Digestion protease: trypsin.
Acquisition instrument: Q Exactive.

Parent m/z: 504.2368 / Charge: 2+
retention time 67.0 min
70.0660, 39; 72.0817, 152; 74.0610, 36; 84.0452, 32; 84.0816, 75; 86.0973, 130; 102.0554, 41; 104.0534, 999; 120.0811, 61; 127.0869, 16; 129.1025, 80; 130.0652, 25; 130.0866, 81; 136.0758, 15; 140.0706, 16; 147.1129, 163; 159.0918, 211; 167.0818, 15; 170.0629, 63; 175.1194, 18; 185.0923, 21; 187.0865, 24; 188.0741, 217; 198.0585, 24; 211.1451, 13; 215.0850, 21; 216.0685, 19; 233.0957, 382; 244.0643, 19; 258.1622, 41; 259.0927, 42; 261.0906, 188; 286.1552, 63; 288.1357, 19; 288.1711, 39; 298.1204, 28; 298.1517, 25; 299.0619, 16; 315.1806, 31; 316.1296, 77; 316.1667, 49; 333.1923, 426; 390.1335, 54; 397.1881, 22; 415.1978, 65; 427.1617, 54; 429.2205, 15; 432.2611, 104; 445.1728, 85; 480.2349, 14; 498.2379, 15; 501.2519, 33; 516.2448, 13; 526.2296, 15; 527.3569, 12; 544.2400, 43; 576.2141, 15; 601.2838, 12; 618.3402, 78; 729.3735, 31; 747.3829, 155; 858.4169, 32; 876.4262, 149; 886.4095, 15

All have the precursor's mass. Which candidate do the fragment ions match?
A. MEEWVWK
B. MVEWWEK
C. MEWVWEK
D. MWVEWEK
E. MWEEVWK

Answer A: MEEWVWK.

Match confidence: 99%
Peak identities: {"72.0817": "Imm-V", "84.0452": "Imm-E-H2O", "84.0816": "Imm-K-NH3", "102.0554": "Imm-E", "104.0534": "Imm-M", "129.1025": "y1-H2O", "130.0866": "y1-NH3", "147.1129": "y1", "159.0918": "Imm-W", "233.0957": "a2", "258.1622": "int. WV-CO", "259.0927": "int. EE", "261.0906": "b2", "286.1552": "int. WV", "288.1357": "int. EW-CO", "298.1204": "int. EW-H2O", "315.1806": "y2-H2O", "316.1296": "int. EW", "316.1667": "y2-NH3", "333.1923": "y2", "390.1335": "b3", "397.1881": "int. EWV-H2O", "415.1978": "int. EWV", "427.1617": "int. EEW-H2O", "432.2611": "y3", "445.1728": "int. EEW", "544.2400": "int. EEWV", "576.2141": "b4", "618.3402": "y4", "729.3735": "y5-H2O", "747.3829": "y5", "858.4169": "y6-H2O", "876.4262": "y6"}